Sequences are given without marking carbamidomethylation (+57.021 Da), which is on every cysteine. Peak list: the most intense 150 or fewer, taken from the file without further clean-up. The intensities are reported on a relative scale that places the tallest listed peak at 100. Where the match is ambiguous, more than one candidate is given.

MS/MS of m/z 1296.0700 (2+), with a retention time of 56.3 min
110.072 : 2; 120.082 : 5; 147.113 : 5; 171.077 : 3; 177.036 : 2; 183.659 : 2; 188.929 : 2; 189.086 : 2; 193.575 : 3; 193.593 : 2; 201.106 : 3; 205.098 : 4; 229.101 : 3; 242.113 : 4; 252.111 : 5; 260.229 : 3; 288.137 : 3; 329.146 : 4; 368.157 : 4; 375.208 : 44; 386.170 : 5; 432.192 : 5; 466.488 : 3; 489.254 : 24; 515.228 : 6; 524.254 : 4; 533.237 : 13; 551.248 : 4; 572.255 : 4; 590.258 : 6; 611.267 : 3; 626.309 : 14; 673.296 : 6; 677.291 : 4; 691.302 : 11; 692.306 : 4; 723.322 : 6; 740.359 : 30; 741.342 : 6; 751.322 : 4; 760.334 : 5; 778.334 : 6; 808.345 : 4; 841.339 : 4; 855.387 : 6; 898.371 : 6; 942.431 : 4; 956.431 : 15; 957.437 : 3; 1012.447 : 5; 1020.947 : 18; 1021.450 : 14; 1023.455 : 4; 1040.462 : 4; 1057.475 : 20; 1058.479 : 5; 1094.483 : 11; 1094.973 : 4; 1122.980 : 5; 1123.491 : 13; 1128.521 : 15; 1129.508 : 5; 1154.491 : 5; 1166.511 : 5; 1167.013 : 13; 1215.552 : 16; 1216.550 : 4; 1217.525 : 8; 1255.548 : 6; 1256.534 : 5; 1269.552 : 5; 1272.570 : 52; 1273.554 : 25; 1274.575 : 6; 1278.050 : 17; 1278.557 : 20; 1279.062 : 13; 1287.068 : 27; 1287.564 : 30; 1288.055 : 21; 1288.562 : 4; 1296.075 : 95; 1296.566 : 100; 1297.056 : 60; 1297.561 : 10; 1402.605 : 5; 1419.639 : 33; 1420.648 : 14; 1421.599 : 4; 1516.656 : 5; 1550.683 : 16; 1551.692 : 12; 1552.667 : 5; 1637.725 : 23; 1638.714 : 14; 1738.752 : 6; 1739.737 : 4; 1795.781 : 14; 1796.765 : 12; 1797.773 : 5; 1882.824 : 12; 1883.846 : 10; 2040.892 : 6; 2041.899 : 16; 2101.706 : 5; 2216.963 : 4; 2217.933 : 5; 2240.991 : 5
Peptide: GTTSGFGTSGTSMFGSATTDNHNPMK
Confidence in the match: firm, 99%
Other contenders: none in contention
Modified residues: none
Mass error: +7.3 ppm
Share of listed intensity explained: 70%
Bonds covered: 21 of 25
Protein: mRNA export factor RAE1 (RAE1, P78406)
Position in protein: 5-30
Species: Homo sapiens
Measured neutral mass: 2590.125 Da
Peak annotations: 147.113 y1+, 375.208 y3+, 489.254 y4+, 626.309 y5+, 740.359 y6+, 855.387 y7+, 956.431 y8+, 1057.475 y9+, 1128.521 y10+, 1215.552 y11+, 1272.570 y12+, 1419.639 y13+, 1550.683 y14+, 1637.725 y15+, 1738.752 y16+, 1795.781 y17+, 1882.824 y18+, 2040.892 y20+, 1020.947 y20++, 1094.483 y21++, 1122.980 y22++, 1166.511 y23++, 551.248 b6+, 723.322 y6-NH3+, 1040.462 y9-NH3+, 1255.548 y12-NH3+, 1402.605 y13-NH3+, 1012.447 y20-NH3++, 242.113 b3-H2O+, 329.146 b4-H2O+, 386.170 b5-H2O+, 533.237 b6-H2O+, 590.258 b7-H2O+, 691.302 b8-H2O+, 778.334 b9-H2O+, 1023.455 b12-H2O+, 1154.491 b13-H2O+, 1516.656 b17-H2O+, 1287.068 precursor-H2O++, 1296.075 precursor++, 171.077 int. TS-H2O, 189.086 int. TS, 201.106 int. PM-CO, 205.098 int. GF, 229.101 int. PM, 252.111 int. NH, 110.072 immonium H, 120.082 immonium F, 692.306 b8-H2O+ 13C, 957.437 y8+ 13C, 1021.450 y20++ 13C, 1058.479 y9+ 13C, 1123.491 y22++ 13C, 1216.550 y11+ 13C, 1287.564 precursor-H2O++ 13C, 1288.055 precursor-H2O++ 13C2, 1288.562 precursor-H2O++ 13C3, 1296.566 precursor++ 13C, 1420.648 y13+ 13C, 1551.692 y14+ 13C

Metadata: The biological source of the sample is Homo sapiens. Fragmentation mode: HCD.